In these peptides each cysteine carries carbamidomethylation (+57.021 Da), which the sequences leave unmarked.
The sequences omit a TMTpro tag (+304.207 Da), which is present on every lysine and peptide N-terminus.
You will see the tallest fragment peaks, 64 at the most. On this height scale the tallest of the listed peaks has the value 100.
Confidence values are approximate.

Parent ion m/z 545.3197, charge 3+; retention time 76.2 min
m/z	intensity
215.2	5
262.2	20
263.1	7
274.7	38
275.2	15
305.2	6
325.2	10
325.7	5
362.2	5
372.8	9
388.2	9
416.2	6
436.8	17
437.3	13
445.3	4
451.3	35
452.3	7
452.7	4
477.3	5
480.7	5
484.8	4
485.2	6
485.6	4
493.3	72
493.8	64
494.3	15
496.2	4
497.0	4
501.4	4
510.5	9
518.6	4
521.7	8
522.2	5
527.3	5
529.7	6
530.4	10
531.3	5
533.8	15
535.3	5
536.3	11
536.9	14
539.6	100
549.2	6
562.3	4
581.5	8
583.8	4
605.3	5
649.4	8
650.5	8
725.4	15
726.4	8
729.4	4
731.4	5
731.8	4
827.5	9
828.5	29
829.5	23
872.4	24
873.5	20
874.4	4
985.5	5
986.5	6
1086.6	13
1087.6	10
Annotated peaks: 274.7 y2++, 325.2 y3++, 362.2 b1, 372.8 y4-H2O++, 436.8 b5++, 451.3 y1, 452.3 y1 iso1, 493.3 b6++, 530.4 y2-H2O, 536.9 y6++, 539.6 parent-H2O+++, 562.3 b3, 649.4 y3, 725.4 b4, 726.4 b4 iso1, 872.4 b5, 985.5 b6, 1086.6 b7, 1087.6 b7 iso1
Best hit: GAEYFLTPK
Probability correct: 99%
PTMs: only the fixed ones
Formula: C65[13C]14H122N12[15N]4O20
Calculated monoisotopic mass: 1632.9372 Da
Precursor mass error: +0.0 ppm
Matched intensity: 49%
Backbone bonds with an ion: 7 of 8
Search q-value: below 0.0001
Taxon: Streptomyces formicae
Precursor neutral mass: 1632.937 Da
Order not shown by the fragments: A2-E3

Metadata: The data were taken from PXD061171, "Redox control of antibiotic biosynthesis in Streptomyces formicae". Source organism: Streptomyces formicae. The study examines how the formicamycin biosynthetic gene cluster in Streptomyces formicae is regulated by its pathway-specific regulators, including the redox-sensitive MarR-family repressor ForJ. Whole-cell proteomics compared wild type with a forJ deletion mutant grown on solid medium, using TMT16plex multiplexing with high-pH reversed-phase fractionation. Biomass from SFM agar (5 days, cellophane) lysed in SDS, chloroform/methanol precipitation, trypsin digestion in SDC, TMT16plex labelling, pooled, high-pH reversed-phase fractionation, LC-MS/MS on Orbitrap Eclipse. Digestion protease: trypsin. The peptide ions were fragmented by CID; the mass spectrometer was Orbitrap Eclipse. Fragment tolerance: 0.5 m/z.